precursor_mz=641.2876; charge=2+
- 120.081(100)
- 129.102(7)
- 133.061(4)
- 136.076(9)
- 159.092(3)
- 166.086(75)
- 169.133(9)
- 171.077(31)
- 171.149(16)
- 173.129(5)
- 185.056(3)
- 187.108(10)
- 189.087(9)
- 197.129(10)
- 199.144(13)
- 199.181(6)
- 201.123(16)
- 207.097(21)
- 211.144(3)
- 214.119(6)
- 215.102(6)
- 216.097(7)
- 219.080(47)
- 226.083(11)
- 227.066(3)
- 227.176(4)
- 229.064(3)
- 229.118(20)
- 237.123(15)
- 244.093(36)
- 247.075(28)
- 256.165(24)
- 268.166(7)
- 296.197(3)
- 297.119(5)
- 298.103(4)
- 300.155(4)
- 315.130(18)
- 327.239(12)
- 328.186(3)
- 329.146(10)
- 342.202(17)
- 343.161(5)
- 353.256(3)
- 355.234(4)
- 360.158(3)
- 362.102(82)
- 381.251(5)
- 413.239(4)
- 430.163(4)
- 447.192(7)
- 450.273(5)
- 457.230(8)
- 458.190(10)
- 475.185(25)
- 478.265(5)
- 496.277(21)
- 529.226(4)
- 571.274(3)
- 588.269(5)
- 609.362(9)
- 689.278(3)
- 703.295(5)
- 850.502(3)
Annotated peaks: 120.081 imm(F), 166.086 y1, 187.108 internal-DV-CO, 199.181 internal-LI-CO, 201.123 internal-DL-CO, 214.119 internal-VN, 215.102 internal-DV, 216.097 internal-NE-CO, 219.080 a2, 226.083 internal-NE-H2O, 227.176 internal-LI, 229.064 b2-H2O, 229.118 internal-DL, 237.123 y2, 244.093 internal-NE, 247.075 b2, 297.119 internal-NEA-H2O, 315.130 internal-NEA, 328.186 internal-IDV, 329.146 internal-DVN, 342.202 internal-DLI, 343.161 internal-VNE, 360.158 internal-MDL, 362.102 b3, 447.192 a4, 457.230 internal-DLID, 458.190 internal-DVNE, 475.185 b4, 588.269 b5, 703.295 b6
Sequence: DMDLIDVNEAF (very high, 99%)
Mods: none
Molecular formula: C55H84N12O21S
Calculated mass: 1280.5595 Da
From protein: 3-ketoacyl-CoA thiolase, mitochondrial (Acaa2, Q8BWT1)
Specificity: one end was not made by the enzyme
Stretches of unproven order: D1-M2, V7-E9

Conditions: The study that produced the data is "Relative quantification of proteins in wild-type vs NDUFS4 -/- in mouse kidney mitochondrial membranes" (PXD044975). Species sampled: Mus musculus. Experimental condition: material: kidney mitochondrial membranes; genotype: Ndufs4 knockout (-/-); health: Leigh syndrome model; time: age 4-5 weeks. For digestion, trypsin was used. Mass spectrometer Q Exactive HF, fragmentation HCD.